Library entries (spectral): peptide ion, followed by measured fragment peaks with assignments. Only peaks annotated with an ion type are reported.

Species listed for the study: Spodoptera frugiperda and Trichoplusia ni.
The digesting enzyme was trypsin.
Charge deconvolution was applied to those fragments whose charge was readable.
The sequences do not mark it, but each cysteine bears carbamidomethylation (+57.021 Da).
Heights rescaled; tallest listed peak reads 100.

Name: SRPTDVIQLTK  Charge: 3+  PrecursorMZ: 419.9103
    pico m/z 129.10, int. 5 (y1-18)
    pico m/z 130.09, int. 3 (y1-17)
    pico m/z 147.11, int. 8 (y1)
    pico m/z 214.15, int. 3 (int. IQ-28)
    pico m/z 227.11, int. 8 (b2-17)
    pico m/z 230.15, int. 2 (y2-18)
    pico m/z 236.15, int. 2 (y4-18(2+))
    pico m/z 242.15, int. 9 (int. IQ)
    pico m/z 244.14, int. 7 (b2)
    pico m/z 248.16, int. 13 (y2)
    pico m/z 296.12, int. 2 (int. PTD-18)
    pico m/z 314.14, int. 4 (int. PTD)
    pico m/z 325.19, int. 2 (int. QLT-18)
    pico m/z 343.20, int. 2 (int. QLT)
    pico m/z 355.23, int. 2 (int. IQL)
    pico m/z 361.25, int. 10 (y3)
    pico m/z 424.23, int. 1 (b4-18)
    pico m/z 442.24, int. 2 (b4)
    pico m/z 471.29, int. 6 (y4-18)
    pico m/z 472.28, int. 17 (y4-17)
    pico m/z 489.30, int. 16 (y4)
    pico m/z 539.26, int. 2 (b5-18)
    pico m/z 557.27, int. 100 (b5)
    pico m/z 602.39, int. 17 (y5)
    pico m/z 628.34, int. 3 (a6)
    pico m/z 638.32, int. 1 (b6-18)
    pico m/z 656.34, int. 38 (b6)
    pico m/z 701.46, int. 2 (y6)
    pico m/z 741.42, int. 2 (a7)
    pico m/z 769.43, int. 4 (b7)
    pico m/z 897.48, int. 1 (b8)
Est. probability: 0.99

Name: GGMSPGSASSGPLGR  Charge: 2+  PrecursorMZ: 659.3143
    pico m/z 155.08, int. 2 (int. PG)
    pico m/z 201.07, int. 1 (int. MS-18)
    pico m/z 219.08, int. 3 (int. MS)
    pico m/z 232.14, int. 2 (y2)
    pico m/z 242.11, int. 3 (int. SPG)
    pico m/z 246.09, int. 4 (b3)
    pico m/z 305.13, int. 2 (a4)
    pico m/z 315.11, int. 2 (b4-18)
    pico m/z 333.12, int. 5 (b4)
    pico m/z 442.28, int. 2 (y4)
    pico m/z 499.30, int. 4 (y5)
    pico m/z 586.33, int. 5 (y6)
    pico m/z 673.36, int. 14 (y7)
    pico m/z 744.40, int. 12 (y8)
    pico m/z 831.44, int. 10 (y9)
    pico m/z 888.45, int. 21 (y10)
    pico m/z 967.50, int. 4 (y11-18)
    pico m/z 985.51, int. 100 (y11)
    pico m/z 1072.54, int. 14 (y12)
Est. probability: 0.99

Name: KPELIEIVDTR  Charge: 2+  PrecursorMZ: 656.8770
    pico m/z 175.12, int. 17 (y1)
    pico m/z 226.16, int. 13 (b2)
    pico m/z 276.17, int. 94 (y2)
    pico m/z 337.19, int. 7 (b3-18)
    pico m/z 340.19, int. 14 (int. PEL)
    pico m/z 355.20, int. 5 (b3)
    pico m/z 468.28, int. 5 (b4)
    pico m/z 490.26, int. 3 (y4)
    pico m/z 553.37, int. 3 (a5)
    pico m/z 581.37, int. 6 (b5)
    pico m/z 603.35, int. 16 (y5)
    pico m/z 647.87, int. 10 (p-18(2+))
    pico m/z 710.41, int. 8 (b6)
    pico m/z 732.39, int. 34 (y6)
    pico m/z 845.48, int. 31 (y7)
    pico m/z 958.56, int. 40 (y8)
    pico m/z 1019.57, int. 5 (b9-18)
    pico m/z 1037.60, int. 34 (b9)
    pico m/z 1087.60, int. 41 (y9)
    pico m/z 1184.66, int. 93 (y10)
    pico m/z 1312.75, int. 100 (p)
Est. probability: 0.99

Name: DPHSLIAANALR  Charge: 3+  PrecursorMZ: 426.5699
    pico m/z 157.13, int. 8 (int. IA-28)
    pico m/z 158.09, int. 8 (y1-17)
    pico m/z 175.12, int. 39 (y1)
    pico m/z 185.13, int. 7 (int. IA)
    pico m/z 186.09, int. 9 (int. AN)
    pico m/z 207.09, int. 5 (int. HS-18)
    pico m/z 225.10, int. 5 (int. HS)
    pico m/z 235.12, int. 8 (int. PH)
    pico m/z 288.20, int. 23 (y2)
    pico m/z 322.15, int. 9 (a3)
    pico m/z 338.18, int. 7 (int. HSL)
    pico m/z 350.15, int. 8 (b3)
    pico m/z 359.24, int. 25 (y3)
    pico m/z 435.23, int. 10 (int. PHSL)
    pico m/z 437.18, int. 11 (b4)
    pico m/z 456.26, int. 21 (y4-17)
    pico m/z 473.28, int. 100 (y4)
    pico m/z 527.30, int. 10 (y5-17)
    pico m/z 532.25, int. 37 (b5-18)
    pico m/z 544.32, int. 62 (y5)
    pico m/z 548.32, int. 11 (int. PHSLI)
    pico m/z 550.26, int. 32 (b5)
    pico m/z 598.33, int. 11 (y6-17)
    pico m/z 615.36, int. 73 (y6)
    pico m/z 663.35, int. 11 (b6)
    pico m/z 734.38, int. 7 (b7)
Est. probability: 0.99

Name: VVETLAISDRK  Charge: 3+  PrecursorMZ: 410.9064
    pico m/z 129.10, int. 29 (y1-18)
    pico m/z 130.09, int. 4 (y1-17)
    pico m/z 147.11, int. 19 (y1)
    pico m/z 171.15, int. 72 (a2)
    pico m/z 187.14, int. 18 (int. TL-28)
    pico m/z 197.13, int. 5 (int. TL-18)
    pico m/z 199.14, int. 7 (b2)
    pico m/z 201.12, int. 20 (int. IS)
    pico m/z 203.10, int. 7 (int. ET-28)
    pico m/z 213.09, int. 22 (int. ET-18)
    pico m/z 215.14, int. 7 (int. TL)
    pico m/z 229.12, int. 16 (int. VE)
    pico m/z 231.10, int. 9 (int. ET)
    pico m/z 303.21, int. 23 (y2)
    pico m/z 312.16, int. 5 (int. VET-18)
    pico m/z 330.17, int. 6 (int. VET)
    pico m/z 345.20, int. 6 (y6(2+))
    pico m/z 401.74, int. 7 (y7(2+))
    pico m/z 505.27, int. 82 (y4)
    pico m/z 618.36, int. 71 (y5)
    pico m/z 689.40, int. 100 (y6)
    pico m/z 802.48, int. 32 (y7)
    pico m/z 903.53, int. 27 (y8)
    pico m/z 1014.56, int. 9 (y9-18)
Est. probability: 0.99

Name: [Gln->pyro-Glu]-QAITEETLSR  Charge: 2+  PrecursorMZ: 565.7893
    pico m/z 175.12, int. 12 (y1)
    pico m/z 187.14, int. 5 (int. IT-28)
    pico m/z 197.13, int. 4 (int. IT-18)
    pico m/z 203.10, int. 13 (int. TE-28)
    pico m/z 213.09, int. 8 (int. TE-18)
    pico m/z 215.14, int. 17 (int. IT)
    pico m/z 231.10, int. 22 (int. TE)
    pico m/z 262.15, int. 18 (y2)
    pico m/z 268.16, int. 16 (a3)
    pico m/z 296.16, int. 10 (b3)
    pico m/z 360.14, int. 4 (int. TEE)
    pico m/z 375.24, int. 15 (y3)
    pico m/z 379.20, int. 39 (b4-18)
    pico m/z 397.21, int. 22 (b4)
    pico m/z 409.20, int. 3 (y7-18(2+))
    pico m/z 476.28, int. 45 (y4)
    pico m/z 508.24, int. 9 (b5-18)
    pico m/z 587.31, int. 11 (y5-18)
    pico m/z 605.33, int. 97 (y5)
    pico m/z 716.36, int. 15 (y6-18)
    pico m/z 734.37, int. 85 (y6)
    pico m/z 817.40, int. 5 (y7-18)
    pico m/z 835.42, int. 100 (y7)
Est. probability: 0.99